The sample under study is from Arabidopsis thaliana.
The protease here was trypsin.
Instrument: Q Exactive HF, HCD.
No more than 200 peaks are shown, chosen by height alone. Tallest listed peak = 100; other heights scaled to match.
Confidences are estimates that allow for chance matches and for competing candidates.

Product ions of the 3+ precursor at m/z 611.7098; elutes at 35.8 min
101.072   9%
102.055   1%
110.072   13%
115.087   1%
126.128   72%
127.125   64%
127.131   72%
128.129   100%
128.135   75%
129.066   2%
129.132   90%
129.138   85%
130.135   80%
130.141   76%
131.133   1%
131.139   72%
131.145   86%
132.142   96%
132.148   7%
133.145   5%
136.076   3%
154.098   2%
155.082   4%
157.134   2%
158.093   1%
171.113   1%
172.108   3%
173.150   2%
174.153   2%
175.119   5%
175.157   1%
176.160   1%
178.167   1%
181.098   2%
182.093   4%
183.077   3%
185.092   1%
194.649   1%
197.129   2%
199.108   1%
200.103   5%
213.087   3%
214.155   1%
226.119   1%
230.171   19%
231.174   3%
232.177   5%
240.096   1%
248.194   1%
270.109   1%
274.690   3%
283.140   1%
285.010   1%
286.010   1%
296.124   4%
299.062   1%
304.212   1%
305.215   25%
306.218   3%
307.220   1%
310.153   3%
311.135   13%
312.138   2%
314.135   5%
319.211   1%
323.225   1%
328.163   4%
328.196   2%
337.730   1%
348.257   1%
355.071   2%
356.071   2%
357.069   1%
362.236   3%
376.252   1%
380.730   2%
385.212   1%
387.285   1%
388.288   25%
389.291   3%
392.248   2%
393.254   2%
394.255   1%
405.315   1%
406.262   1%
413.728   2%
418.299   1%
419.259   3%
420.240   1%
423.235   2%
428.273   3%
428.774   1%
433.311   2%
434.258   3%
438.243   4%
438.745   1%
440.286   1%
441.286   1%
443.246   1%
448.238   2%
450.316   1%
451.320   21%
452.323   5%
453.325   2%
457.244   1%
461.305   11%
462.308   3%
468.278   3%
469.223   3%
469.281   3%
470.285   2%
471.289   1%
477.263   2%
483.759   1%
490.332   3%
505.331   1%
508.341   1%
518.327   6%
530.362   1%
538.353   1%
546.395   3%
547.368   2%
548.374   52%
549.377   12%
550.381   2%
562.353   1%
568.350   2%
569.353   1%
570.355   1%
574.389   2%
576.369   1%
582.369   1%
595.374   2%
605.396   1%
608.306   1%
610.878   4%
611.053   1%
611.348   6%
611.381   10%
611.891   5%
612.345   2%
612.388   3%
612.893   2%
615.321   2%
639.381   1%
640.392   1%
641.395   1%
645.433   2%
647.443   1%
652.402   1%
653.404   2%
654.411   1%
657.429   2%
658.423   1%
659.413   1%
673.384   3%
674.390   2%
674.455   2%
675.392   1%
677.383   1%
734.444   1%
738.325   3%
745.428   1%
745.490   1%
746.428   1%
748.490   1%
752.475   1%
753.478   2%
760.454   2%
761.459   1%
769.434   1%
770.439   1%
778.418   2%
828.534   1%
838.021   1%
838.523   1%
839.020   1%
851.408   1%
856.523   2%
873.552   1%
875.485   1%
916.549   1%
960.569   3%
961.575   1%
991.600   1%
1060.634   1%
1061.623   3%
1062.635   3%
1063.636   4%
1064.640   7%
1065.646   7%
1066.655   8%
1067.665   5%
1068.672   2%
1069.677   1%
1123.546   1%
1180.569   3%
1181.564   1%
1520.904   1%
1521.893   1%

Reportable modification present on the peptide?
Yep: a TMTpro tag on K5 and a TMTpro tag on K11.

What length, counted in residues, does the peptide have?
11 residues.

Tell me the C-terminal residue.
Lysine (K).

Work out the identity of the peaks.
y1 451.320, y2 548.374, y2²⁺ 274.690, y3 647.443, y4 748.490, y6 960.569, y8²⁺ 753.478, b2 200.103, b3 328.163, b5 873.552, y1-H2O 433.311, y2-H2O 530.362, b2-H2O 182.093, b2-NH3 183.077, b3-H2O 310.153, b3-NH3 311.135, b4-H2O 423.235, b5-NH3 856.523, b5-H2O²⁺ 428.273, a1 101.072, a2 172.108, internal PDT-H2O 296.124, internal PDT 314.135, internal QLK[TMTpro] 674.455, internal AQLK[TMTpro] 745.490, tag ion 305.215, reporter ion 126.128, reporter ion 127.125, reporter ion 127.131, reporter ion 128.129, reporter ion 128.135, reporter ion 129.132, reporter ion 129.138, reporter ion 130.135, reporter ion 130.141, reporter ion 131.133, reporter ion 131.139, reporter ion 131.145, reporter ion 132.142, reporter ion 132.148, reporter ion 133.145, tag ion iso1 306.218, tag ion iso2 307.220, b3-NH3 iso1 312.138, b5-H2O²⁺ iso1 428.774, y1 iso1 452.323, y1 iso2 453.325, y2 iso1 549.377, y2 iso2 550.381, y6 iso1 961.575

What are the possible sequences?
1. QAQLK[TMTpro]PDTVPK[TMTpro] (99%)

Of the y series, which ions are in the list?
y1, y2, y3, y4, y6 and y8.

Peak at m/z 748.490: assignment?
The peak at m/z 748.490 comes from y4, that is, the last 4 residues (TVPK), charge 1+.

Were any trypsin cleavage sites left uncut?
No missed sites.

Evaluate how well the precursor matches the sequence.
The calculated m/z comes out at 611.7078, for an error of +3.2 ppm.